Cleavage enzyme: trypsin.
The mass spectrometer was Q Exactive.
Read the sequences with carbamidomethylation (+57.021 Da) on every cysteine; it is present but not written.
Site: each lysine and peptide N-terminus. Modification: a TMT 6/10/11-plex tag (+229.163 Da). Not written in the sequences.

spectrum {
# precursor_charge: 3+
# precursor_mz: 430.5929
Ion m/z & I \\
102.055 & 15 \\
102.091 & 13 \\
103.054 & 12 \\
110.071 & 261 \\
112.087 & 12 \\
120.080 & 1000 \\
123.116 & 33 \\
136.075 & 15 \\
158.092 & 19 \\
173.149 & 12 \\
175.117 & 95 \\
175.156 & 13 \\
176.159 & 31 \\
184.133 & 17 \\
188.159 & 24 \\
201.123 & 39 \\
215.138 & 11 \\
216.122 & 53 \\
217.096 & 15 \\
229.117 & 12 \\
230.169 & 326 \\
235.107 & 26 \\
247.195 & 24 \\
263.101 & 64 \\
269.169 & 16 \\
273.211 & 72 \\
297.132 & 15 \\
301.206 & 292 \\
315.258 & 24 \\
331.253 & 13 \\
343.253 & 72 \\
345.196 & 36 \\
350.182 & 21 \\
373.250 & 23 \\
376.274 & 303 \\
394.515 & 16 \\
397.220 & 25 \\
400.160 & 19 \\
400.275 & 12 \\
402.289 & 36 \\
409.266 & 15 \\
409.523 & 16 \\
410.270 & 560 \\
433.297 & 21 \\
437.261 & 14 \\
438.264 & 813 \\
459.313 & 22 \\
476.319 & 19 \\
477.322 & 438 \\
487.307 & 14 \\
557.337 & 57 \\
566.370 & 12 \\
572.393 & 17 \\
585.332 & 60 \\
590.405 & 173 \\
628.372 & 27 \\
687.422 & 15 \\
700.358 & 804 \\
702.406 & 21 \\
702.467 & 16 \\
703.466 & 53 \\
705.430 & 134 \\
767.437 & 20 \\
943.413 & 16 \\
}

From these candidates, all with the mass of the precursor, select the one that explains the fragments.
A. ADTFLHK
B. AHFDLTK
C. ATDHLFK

It is B, AHFDLTK. The number of matched b and y ions is 2 for A, 8 for B and 3 for C.

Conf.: 99%
Labelled peaks:
y1: 376.274
y2: 477.322
y3: 590.405
y4: 705.430
b1: 301.206
b2: 438.264
b3: 585.332
b4: 700.358
y2-18: 459.313
y3-18: 572.393
y4-18: 687.422
a1: 273.211
a2: 410.270
a3: 557.337
internal DL-28: 201.123
internal LT: 215.138
internal DL: 229.117
internal FD-28: 235.107
internal FD: 263.101
internal HFD: 400.160
imm H: 110.071
imm F: 120.080
cleaved tag: 230.169